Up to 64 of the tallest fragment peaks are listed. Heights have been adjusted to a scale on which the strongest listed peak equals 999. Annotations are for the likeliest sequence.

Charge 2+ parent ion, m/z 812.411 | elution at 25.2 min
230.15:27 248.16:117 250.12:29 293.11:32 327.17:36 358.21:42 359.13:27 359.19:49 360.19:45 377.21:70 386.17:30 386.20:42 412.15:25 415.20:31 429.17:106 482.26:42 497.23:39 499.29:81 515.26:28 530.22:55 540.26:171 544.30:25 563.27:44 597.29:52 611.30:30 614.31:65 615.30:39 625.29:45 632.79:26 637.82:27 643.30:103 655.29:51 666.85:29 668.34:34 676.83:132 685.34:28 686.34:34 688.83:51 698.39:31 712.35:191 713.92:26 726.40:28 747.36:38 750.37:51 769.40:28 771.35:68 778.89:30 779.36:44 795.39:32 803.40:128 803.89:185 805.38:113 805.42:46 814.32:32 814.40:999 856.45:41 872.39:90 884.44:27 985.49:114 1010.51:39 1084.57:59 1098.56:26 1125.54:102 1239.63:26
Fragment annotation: {"y2-18": 230.15, "y2": 248.16, "int. YE": 293.11, "a4": 358.21, "y3-18": 359.19, "y3": 377.21, "b4": 386.20, "b5-17": 482.26, "b5": 499.29, "y4": 540.26, "y9(2+)": 563.27, "b6-17": 597.29, "y10-17(2+)": 611.30, "b6": 614.31, "b11-18(2+)": 615.30, "y5": 655.29, "y11-17(2+)": 668.34, "y11(2+)": 676.83, "b12(2+)": 688.83, "y12(2+)": 712.35, "y6-18": 750.37, "parent-18(2+)": 803.40, "parent-17(2+)": 803.89, "b8": 856.45, "y8": 1010.51, "b10": 1084.57, "y9": 1125.54}
Rank 1: SLANIDKNLDYETK, 99%
Molecular formula: C70H114N18O26
Calculated monoisotopic mass: 1622.8152 Da
Share of listed intensity explained: 43%
Bonds covered: 10 of 13
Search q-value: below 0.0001
Measured neutral mass: 1622.807 Da

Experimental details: In terms of species, the sample is from Flavobacterium sp. F52. Sample details: material: whole cells; medium: minimal A medium with glucose. Peptides were produced with trypsin as the protease. What were the spectra measured on? Orbitrap Fusion.